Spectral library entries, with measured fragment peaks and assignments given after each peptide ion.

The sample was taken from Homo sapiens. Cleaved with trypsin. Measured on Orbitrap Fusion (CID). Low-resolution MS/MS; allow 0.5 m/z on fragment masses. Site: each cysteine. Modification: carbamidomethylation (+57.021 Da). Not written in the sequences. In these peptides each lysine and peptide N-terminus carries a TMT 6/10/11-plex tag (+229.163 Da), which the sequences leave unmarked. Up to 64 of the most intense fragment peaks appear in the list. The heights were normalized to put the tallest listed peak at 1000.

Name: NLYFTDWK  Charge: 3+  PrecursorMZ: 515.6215
```text
509.75,1000 "prec-H2O+++"
585.45,542 "b7++"
562.30,378 "y2"
376.24,347 "y1"
503.66,261
767.36,194 "b4"
983.40,193 "b6"
550.23,180
576.80,179
620.33,162 "b3"
492.12,139 "b6++"
499.77,119
677.30,115 "y3"
434.89,111 "b5++"
571.38,78
384.27,76 "b4++"
447.29,73
563.26,70 "y2 isotope"
483.35,62 "b6-H2O++"
868.45,61 "b5"
389.74,60 "y4++"
548.33,58
281.62,58 "y2++"
768.36,57 "b4 isotope"
339.19,55 "y3++"
984.39,52 "b6 isotope"
576.19,43
778.37,36 "y4"
492.78,34
425.93,32
159.05,30 "imm W"
377.24,30 "y1 isotope"
885.43,29
661.44,27
217.06,27
678.33,24 "y3 isotope"
497.56,24
456.29,24
375.25,24 "b4-H2O++"
273.16,23
506.79,23
470.71,23
380.73,22 "y4-H2O++"
621.25,20 "b3 isotope"
463.16,18
561.27,15
982.49,15
443.21,15
541.20,15
659.44,15
495.02,15
528.86,14
302.09,14
869.40,13 "b5 isotope"
454.35,13
364.11,13
526.98,11
500.87,11
379.14,11
457.30,11
773.13,10
371.27,10
757.43,10
```
Conf.: 99%

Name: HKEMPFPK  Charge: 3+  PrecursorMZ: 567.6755
```text
492.81,1000 "b4++"
427.27,885 "b3++"
717.35,637 "y4"
773.00,628
473.28,596 "y2"
558.89,559
614.89,469 "b6++"
772.08,436
461.21,355
478.69,322
773.78,273
230.10,270
667.94,250 "y7++"
600.89,248
474.50,243
545.52,218
978.50,208
736.53,201
535.54,186
704.13,182
979.48,181
848.62,181 "y5"
846.29,178
654.78,177
551.16,162
518.86,153
362.74,152 "b2++"
527.98,147
573.10,144
674.02,138
686.15,132
541.23,130 "b5++"
461.94,127
477.42,124
977.48,123 "y6"
603.55,122
376.21,115 "y1"
718.35,113 "y4 isotope"
436.85,107
917.18,101
590.09,99
486.93,93
805.32,88
806.30,84
248.09,84
638.21,82
704.83,82
763.29,80
301.13,79
546.29,77
844.12,77
594.62,73
515.27,72
620.41,72 "y3"
563.43,67
382.65,67
661.65,66
580.29,65
648.08,65
561.68,65 "prec-H2O+++"
691.56,63
1228.59,63 "b6"
596.29,62
367.32,61 "b1"
```
Conf.: 99%